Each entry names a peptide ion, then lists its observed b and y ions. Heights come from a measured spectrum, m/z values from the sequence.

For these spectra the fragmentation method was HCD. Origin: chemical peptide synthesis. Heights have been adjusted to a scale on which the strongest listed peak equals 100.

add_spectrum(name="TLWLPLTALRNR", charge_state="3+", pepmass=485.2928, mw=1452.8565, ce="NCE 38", productMz=np.array([175.12, 215.14, 289.16, 365.72, 401.22, 422.26, 470.79, 527.33, 558.35, 611.36, 620.37, 629.38, 676.91, 730.43, 843.52, 940.57]), int=np.array([7, 10, 2, 3, 2, 4, 100, 28, 1, 1, 38, 2, 1, 5, 3, 14]), ion=["y1+", "b2+", "y2+", "y6++", "b3+", "y7++", "y8++", "y9++", "y4+", "b5+", "y10++", "y5+", "y11++", "y6+", "y7+", "y8+"])

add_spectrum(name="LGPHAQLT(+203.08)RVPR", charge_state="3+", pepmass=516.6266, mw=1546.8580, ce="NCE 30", productMz=np.array([171.11, 175.12, 272.17, 371.24, 405.22, 472.78, 476.26, 536.81, 572.33, 640.86, 689.38, 717.89]), int=np.array([10, 4, 4, 1, 6, 2, 5, 17, 100, 63, 47, 60]), ion=["b2+", "y1+", "y2+", "y3+", "b4+", "y6++", "b5+", "y7++", "y8++", "y9++", "y10++", "y11++"])

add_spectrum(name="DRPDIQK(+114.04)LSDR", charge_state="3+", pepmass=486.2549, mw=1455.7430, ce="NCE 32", productMz=np.array([175.12, 272.14, 290.15, 363.18, 366.70, 369.19, 377.18, 430.73, 484.22, 487.27, 490.26, 593.31, 597.30, 725.36, 732.40, 860.46, 967.50]), int=np.array([25, 8, 6, 1, 5, 5, 68, 1, 90, 2, 100, 1, 40, 39, 39, 7, 2]), ion=["y1+", "b2+", "y2+", "b6++", "y5++", "b3+", "y3+", "y6++", "b4+", "y7++", "y4+", "y9++", "b5+", "b6+", "y5+", "y6+", "b7+"])

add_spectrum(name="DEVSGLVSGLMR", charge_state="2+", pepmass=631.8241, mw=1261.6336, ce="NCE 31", productMz=np.array([175.12, 245.08, 306.16, 344.15, 419.24, 431.18, 476.26, 488.20, 563.30, 601.28, 662.37, 775.45, 832.47, 919.50, 1018.57]), int=np.array([5, 83, 3, 14, 2, 4, 12, 3, 39, 5, 42, 13, 44, 100, 19]), ion=["y1+", "b2+", "y2+", "b3+", "y3+", "b4+", "y4+", "b5+", "y5+", "b6+", "y6+", "y7+", "y8+", "y9+", "y10+"])